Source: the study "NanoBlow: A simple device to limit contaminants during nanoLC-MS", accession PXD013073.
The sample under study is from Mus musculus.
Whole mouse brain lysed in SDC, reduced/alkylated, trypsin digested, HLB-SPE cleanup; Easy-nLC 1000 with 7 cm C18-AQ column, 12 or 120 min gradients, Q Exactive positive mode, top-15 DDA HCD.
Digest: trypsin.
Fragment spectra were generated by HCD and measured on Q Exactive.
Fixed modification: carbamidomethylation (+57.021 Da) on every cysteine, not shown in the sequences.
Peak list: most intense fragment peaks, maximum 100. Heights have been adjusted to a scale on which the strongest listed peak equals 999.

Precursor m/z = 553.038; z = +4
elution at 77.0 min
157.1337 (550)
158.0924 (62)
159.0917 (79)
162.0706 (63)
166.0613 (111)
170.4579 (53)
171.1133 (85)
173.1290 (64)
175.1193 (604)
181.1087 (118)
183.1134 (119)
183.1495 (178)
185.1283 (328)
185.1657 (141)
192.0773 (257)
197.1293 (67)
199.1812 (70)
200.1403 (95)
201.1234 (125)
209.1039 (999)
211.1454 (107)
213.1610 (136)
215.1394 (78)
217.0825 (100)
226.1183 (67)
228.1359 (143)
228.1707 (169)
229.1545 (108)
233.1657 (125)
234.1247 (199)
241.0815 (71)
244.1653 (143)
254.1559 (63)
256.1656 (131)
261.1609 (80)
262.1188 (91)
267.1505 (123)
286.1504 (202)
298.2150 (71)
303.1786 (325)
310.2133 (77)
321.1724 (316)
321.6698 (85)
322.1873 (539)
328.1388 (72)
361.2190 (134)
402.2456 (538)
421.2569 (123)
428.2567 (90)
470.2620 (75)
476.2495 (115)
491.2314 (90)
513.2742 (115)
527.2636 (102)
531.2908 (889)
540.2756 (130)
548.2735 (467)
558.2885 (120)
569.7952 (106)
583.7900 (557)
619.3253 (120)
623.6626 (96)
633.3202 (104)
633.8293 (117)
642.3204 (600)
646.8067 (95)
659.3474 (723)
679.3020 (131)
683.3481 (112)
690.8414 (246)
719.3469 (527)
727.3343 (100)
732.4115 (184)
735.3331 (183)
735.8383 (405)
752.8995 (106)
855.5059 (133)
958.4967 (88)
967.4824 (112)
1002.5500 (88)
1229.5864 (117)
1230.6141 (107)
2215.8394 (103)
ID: AHLVFDFHQAVDGLQEVQR
Match confidence: very strong
Elemental formula: C99H149N29O29
Monoisotopic mass: 2208.1076 Da
Intensity explained: 56%
Backbone bonds with an ion: 15 of 18
Protein match: Adenylosuccinate synthetase isozyme 1 (Adss1, P28650)
Location: 134-152
Protein's organism: Mus musculus
Neutral mass: 2208.123 Da
Order not shown by the fragments: A1-H2, F5-D6, F7-H8
Fragment assignments: [(158.0924, "y_1-NH3"), (171.1133, "int(AV)"), (175.1193, "y_1"), (181.1087, "a_2"), (185.1657, "int(LV-CO)"), (200.1403, "int(VQ-CO)"), (209.1039, "b_2"), (213.1610, "int(LV)"), (228.1359, "int(VQ)"), (286.1504, "y_2-NH3"), (303.1786, "y_2"), (321.1724, "y_5-H2O++"), (321.6698, "y_5-NH3++"), (322.1873, "b_3"), (402.2456, "y_3"), (421.2569, "b_4"), (470.2620, "int(LQEV)"), (513.2742, "y_4-H2O"), (531.2908, "y_4"), (548.2735, "b_9++"), (583.7900, "b_10++"), (633.3202, "b_11++"), (642.3204, "y_5-NH3"), (659.3474, "y_5"), (683.3481, "b_6"), (690.8414, "b_12++"), (719.3469, "b_13++"), (967.4824, "b_8")]